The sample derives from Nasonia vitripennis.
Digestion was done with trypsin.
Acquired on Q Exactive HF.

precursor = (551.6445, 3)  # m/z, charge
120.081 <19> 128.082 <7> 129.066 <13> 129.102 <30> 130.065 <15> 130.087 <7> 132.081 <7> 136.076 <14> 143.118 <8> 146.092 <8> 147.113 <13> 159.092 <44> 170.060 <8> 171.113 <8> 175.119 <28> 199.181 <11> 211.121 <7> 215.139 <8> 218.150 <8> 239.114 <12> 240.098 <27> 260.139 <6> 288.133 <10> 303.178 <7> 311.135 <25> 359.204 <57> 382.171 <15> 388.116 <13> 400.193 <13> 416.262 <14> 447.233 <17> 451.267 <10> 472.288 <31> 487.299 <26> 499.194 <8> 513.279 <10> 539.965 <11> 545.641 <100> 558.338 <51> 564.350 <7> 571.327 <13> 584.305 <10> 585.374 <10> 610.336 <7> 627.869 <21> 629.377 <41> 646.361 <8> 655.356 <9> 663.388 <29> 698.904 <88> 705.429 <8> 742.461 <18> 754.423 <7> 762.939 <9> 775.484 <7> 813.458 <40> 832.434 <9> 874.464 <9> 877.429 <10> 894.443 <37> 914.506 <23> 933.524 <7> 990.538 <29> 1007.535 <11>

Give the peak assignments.
- parent-H2O(3+), 545.64
- y13(2+), 698.90
- y5, 558.34
- y6, 629.38
- b8-NH3, 894.44
- y12(2+), 663.39
- y1, 175.12
- b2-NH3, 240.10
- y4, 487.30
- b3-NH3, 311.14
- y11(2+), 627.87
- y7, 742.46
- b8-H2O(2+), 447.23
- b4-NH3, 382.17
- y3, 416.26
- y10(2+), 571.33
- RQD internal, 400.19
- b2-H2O, 239.11
- b9-NH3, 1007.54
- LRQD internal, 513.28
- y14(2+), 762.94
- b12-H2O(2+), 610.34
- y14-NH3(2+), 754.42
- y2, 303.18

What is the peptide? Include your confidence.
1. QQAALRQDLAAALQR [firm, 99%]
Probable co-eluting peptide: WTNNLLPSR/2 at m/z 550.80, with b2 288.13, y3 359.20, y4 472.29, y5 585.37, y7 813.46, y8 914.51